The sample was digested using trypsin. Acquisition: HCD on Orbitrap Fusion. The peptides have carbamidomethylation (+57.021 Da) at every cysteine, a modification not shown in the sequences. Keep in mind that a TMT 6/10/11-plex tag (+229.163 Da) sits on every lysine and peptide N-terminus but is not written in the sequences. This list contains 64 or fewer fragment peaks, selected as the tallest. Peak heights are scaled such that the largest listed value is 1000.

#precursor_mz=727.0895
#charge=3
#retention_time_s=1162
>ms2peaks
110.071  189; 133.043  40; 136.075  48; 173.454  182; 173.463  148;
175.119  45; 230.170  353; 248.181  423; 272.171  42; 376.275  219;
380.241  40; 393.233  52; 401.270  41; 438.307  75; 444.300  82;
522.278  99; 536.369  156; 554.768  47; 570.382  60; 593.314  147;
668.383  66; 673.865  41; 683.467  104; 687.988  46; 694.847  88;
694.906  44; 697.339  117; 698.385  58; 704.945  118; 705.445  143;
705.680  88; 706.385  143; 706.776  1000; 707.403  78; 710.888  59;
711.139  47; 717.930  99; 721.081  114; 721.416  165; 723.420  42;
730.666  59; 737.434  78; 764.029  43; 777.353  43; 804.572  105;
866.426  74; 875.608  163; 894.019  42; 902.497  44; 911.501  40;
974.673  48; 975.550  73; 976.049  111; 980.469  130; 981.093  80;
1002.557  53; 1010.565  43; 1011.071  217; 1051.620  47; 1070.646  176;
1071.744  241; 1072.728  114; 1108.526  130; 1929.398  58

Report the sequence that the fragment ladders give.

Converting the precursor at m/z 727.0895 (3+) to neutral mass gives 2178.247 Da.

Series: y; read from: C-terminus; start: water plus a proton (19.018):
y1 376.275: +357.257 = K(+229.16)
y3 804.572: +428.297 = a gap that may be A + K(+229.16) (this step gives no order)
y4 875.608: +71.036 = A
y5 974.673: +99.065 = V
From the final y ion to the full peptide (MH+): 1204.58 = a gap, not read here

The b-ion series, read from the N-terminus, with a start of 1.007 (one proton):
b1 393.233: +392.226 = Y with the terminal +229.16
b2 522.278: +129.045 = E
b3 593.314: +71.036 = A
b5 866.426: +273.112 = a gap that may be C(+57.02) + L/I, or S + W (this step gives no order)
b6 980.469: +114.043 = N
b7 1108.526: +128.057 = Q

Given the precursor mass, the b ion at 1108.526 and the y ion at 974.673 break bonds that are 97.06 apart: P

Together the steps give YEA(273.112 Da)NQPVA(428.297 Da)K, with each open stretch written as its mass.

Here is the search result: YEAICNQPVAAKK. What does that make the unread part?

The gap of 273.112 is IC[Carbamidomethyl], calculated 273.115.
The gap of 428.297 is AK[TMT6plex], calculated 428.295.
Peptide mass: 2178.244 Da (calculated).

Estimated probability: 99%
Peak labels: imm(C(cam)) (133.043), imm(Y) (136.075), cleaved tag (230.170), y1 (376.275), b1 (393.233), y4²⁺ (438.307), b2 (522.278), y6²⁺ (536.369), b3 (593.314), prec-H2O³⁺ (721.081), prec-NH3³⁺ (721.416), y9²⁺ (737.434), y3 (804.572), b5 (866.426), y4 (875.608), y12²⁺ (894.019), b12²⁺ (902.497), y5 (974.673), b6 (980.469), b7 (1108.526)